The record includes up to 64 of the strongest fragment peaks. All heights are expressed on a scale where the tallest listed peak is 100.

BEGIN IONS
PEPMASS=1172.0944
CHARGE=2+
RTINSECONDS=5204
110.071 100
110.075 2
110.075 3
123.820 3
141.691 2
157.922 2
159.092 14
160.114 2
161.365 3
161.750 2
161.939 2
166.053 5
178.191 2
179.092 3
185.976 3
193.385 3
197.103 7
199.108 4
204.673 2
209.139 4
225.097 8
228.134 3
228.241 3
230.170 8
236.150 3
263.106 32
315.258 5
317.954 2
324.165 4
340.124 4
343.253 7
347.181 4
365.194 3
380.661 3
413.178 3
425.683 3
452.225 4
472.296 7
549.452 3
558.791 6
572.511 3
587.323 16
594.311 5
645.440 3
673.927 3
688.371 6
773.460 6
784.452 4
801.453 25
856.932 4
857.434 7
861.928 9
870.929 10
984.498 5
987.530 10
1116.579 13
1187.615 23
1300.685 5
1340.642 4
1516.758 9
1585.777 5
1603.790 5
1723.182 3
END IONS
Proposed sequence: [TMT6plex]-LEDTLWEALTDSHVQIPM[Oxidation]
Posterior probability: 55%
Alternative assignments: [TMT6plex]-LEDTLWEALTDSHVQIP[Oxidation]M [45%]
Protein's organism: Oryctolagus cuniculus
Observed mass: 2342.174 Da
Explained peaks, assuming the first:
imm H: 110.07
y2: 263.11
b5: 801.45
b8: 1187.62
b3: 587.32
imm W: 159.09
b7: 1116.58
b6: 987.53
b13 2+: 870.93
b13-H2O 2+: 861.93
b11: 1516.76
intact tag: 230.17
int. SH: 225.10
b2: 472.30
b1: 343.25
int. SH-CO: 197.10
b4: 688.37
a5: 773.46
b9: 1300.69
y1: 166.05
b15 2+: 984.50
b12: 1603.79
a1: 315.26
b12-H2O: 1585.78
y2-CH4SO: 199.11
int. SHVQ: 452.23
int. DSH: 340.12
int. SHV: 324.17
int. VQ: 228.13
int. HVQ: 365.19

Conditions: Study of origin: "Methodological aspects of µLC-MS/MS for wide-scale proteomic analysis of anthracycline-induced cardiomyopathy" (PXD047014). The sample comes from Oryctolagus cuniculus. Conditions of this sample: strain: New Zealand White; material: left ventricular myocardium; tmt channels: daunorubicin-treated and saline control, 3 animals each. Enzyme: trypsin. Spectra were acquired by HCD fragmentation; the instrument was Q Exactive.